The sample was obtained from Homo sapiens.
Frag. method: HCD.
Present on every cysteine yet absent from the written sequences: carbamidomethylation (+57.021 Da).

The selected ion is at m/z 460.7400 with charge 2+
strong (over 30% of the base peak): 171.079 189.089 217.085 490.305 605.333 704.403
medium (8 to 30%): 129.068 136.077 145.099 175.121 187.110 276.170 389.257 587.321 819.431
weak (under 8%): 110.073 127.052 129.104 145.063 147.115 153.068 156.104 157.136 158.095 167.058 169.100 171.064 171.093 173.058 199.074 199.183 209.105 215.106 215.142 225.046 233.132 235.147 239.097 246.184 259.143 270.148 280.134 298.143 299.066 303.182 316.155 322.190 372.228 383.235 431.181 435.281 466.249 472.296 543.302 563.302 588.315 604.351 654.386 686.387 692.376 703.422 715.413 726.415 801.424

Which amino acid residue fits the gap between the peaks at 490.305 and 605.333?
gap=115.028; residue=asparagine (N) with deamidation; residue mass=115.027

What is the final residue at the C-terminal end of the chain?
That is arginine (R).

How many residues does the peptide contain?
Its length is 8 residues.

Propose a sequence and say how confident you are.
TDVN[+0.9840]TLTR
Confidence: 0.99

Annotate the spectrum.
605.333 -> y5, 704.403 -> y6, 217.085 -> b2, 490.305 -> y4, 189.089 -> a2, 819.431 -> y7, 175.121 -> y1, 187.110 -> internal-DV-CO, 389.257 -> y3, 587.321 -> y5-H2O, 276.170 -> y2, 259.143 -> y2-NH3, 316.155 -> b3, 215.106 -> internal-DV, 298.143 -> b3-H2O, 686.387 -> y6-H2O, 199.074 -> b2-H2O, 472.296 -> y4-H2O, 158.095 -> y1-NH3, 801.424 -> y7-H2O, 372.228 -> y3-NH3, 215.142 -> internal-TL, 431.181 -> b4

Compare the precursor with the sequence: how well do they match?
Error in ppm: +4.7 (calculated m/z 460.7378).

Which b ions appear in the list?
b2, b3 and b4.

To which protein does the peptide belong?
Fructose-1,6-bisphosphatase 1 (FBP1, P09467), residues 9 to 16.